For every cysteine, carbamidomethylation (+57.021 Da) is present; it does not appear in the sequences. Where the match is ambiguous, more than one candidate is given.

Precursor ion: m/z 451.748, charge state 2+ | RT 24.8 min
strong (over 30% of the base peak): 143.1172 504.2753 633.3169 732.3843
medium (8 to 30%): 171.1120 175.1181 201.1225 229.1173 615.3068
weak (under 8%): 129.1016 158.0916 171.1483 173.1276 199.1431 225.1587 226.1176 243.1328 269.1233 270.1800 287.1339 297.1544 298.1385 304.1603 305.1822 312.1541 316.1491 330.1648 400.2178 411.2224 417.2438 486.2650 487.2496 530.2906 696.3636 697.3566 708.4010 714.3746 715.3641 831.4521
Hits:
- AVVESIQ(deam)R (prob. 99%)
Molecular formula: C38H67N11O14
Calculated mass: 901.4869 Da
Explained intensity: 95%
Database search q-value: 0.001
Observed mass: 901.481 Da
Peaks accounted for: 143.1172: a2; 158.0916: y1-NH3; 171.1120: b2; 171.1483: int. VV-CO; 173.1276: int. SI-CO; 175.1181: y1; 199.1431: int. VV; 201.1225: int. SI; 229.1173: int. VE; 243.1328: int. IQ(deam); 270.1800: b3; 287.1339: y2-NH3; 298.1385: int. VES-H2O; 304.1603: y2; 312.1541: int. ESI-H2O; 316.1491: int. VES; 330.1648: int. ESI; 400.2178: y3-NH3; 417.2438: y3; 486.2650: y4-H2O; 487.2496: y4-NH3; 504.2753: y4; 615.3068: y5-H2O; 633.3169: y5; 714.3746: y6-H2O; 715.3641: y6-NH3; 732.3843: y6; 831.4521: y7

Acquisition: Proteins were subjected to digestion with trypsin. The spectra come from Orbitrap Fusion Lumos, and fragmentation was by HCD.